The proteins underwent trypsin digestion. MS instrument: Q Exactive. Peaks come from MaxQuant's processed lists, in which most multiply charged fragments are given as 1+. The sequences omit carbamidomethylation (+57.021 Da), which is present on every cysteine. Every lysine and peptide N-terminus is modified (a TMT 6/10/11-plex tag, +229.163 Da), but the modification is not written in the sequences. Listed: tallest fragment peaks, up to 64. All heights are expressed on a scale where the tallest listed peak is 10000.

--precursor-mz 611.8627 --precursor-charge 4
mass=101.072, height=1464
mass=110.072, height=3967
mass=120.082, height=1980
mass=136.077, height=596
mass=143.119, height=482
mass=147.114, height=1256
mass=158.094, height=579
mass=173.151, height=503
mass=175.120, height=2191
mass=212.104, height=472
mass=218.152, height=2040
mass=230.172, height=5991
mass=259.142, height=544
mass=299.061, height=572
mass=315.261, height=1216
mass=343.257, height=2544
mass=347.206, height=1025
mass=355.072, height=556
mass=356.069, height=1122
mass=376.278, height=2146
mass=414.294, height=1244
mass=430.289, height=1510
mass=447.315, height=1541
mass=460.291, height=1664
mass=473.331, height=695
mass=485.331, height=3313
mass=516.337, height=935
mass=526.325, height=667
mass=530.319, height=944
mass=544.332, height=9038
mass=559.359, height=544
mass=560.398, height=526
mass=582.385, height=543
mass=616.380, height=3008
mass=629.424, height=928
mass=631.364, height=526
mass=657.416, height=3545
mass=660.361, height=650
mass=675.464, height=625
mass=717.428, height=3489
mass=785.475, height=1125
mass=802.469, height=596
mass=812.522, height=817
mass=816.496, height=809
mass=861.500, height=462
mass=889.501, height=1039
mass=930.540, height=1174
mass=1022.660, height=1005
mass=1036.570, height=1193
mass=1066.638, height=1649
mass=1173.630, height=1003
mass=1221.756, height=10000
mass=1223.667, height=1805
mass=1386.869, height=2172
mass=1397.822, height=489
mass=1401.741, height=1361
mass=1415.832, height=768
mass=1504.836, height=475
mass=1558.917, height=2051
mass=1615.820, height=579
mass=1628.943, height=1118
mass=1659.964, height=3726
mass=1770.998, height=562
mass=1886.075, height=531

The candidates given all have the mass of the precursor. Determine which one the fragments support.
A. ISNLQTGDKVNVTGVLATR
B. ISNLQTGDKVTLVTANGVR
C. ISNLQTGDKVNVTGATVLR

Select A (ISNLQTGDKVNVTGVLATR). Series b and y, matched ions: 19 for A, 11 for B and 17 for C.

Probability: 0.99
Assignments: 101.072 = imm. Q; 158.094 = y1-NH3; 175.120 = y1; 230.172 = intact tag; 259.142 = y2-NH3; 315.261 = a1; 343.257 = b1; 347.206 = y3; 430.289 = b2; 460.291 = y4; 516.337 = a3; 526.325 = b3-H2O; 530.319 = int GDK; 544.332 = b3; 559.359 = y5; 616.380 = y6; 629.424 = a4; 631.364 = int TGDK; 657.416 = b4; 717.428 = y7; 785.475 = b5; 816.496 = y8; 930.540 = y9; 1386.869 = y11; 1397.822 = b9-H2O; 1415.832 = b9; 1558.917 = y13; 1628.943 = b11; 1659.964 = y14; 1770.998 = y15-NH3; 1886.075 = b14